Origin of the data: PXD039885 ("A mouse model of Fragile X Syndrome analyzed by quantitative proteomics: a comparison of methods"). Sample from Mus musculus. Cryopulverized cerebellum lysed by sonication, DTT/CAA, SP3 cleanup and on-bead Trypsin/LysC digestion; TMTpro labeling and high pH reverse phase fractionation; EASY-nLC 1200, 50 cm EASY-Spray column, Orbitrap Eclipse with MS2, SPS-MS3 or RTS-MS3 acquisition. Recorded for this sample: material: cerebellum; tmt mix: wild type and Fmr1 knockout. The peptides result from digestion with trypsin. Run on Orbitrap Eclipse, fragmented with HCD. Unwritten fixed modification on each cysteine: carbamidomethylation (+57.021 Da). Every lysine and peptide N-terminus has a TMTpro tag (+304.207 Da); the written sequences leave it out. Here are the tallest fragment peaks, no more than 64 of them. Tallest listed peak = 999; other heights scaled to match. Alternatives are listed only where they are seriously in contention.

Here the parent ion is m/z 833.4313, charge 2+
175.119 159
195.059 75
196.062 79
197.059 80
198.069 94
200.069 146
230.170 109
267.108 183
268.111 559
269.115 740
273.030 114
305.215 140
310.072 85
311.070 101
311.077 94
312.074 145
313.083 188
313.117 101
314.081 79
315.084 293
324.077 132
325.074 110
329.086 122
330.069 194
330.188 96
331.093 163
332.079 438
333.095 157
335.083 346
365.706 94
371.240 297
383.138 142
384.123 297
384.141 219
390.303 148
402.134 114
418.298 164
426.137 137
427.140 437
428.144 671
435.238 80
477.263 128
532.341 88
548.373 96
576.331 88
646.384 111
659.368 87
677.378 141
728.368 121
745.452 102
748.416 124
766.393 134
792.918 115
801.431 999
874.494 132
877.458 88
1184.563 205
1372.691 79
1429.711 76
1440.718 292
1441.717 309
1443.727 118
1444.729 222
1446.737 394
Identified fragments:
mz,ion
175.12,y1 +R
435.24,y3 +M[Oxidation]L
418.30,b1 +I
532.34,b2 +N
646.38,b3 +N
745.45,b4 +V
874.49,b5 +E
371.24,y3-64
728.37,y6-64
1184.56,y10-64
390.30,a1
801.43,precursor-64^2+
305.22,cleaved tag
Peptide matches:
  INNVEQNDM[Oxidation]LR 0.90
Modified residues: oxidation on M9
Error: +0.2 ppm
Source protein: Sodium/hydrogen exchanger 7 (Slc9a7, Q8BLV3)
Order taken from the database: Q6-D8, M9-L10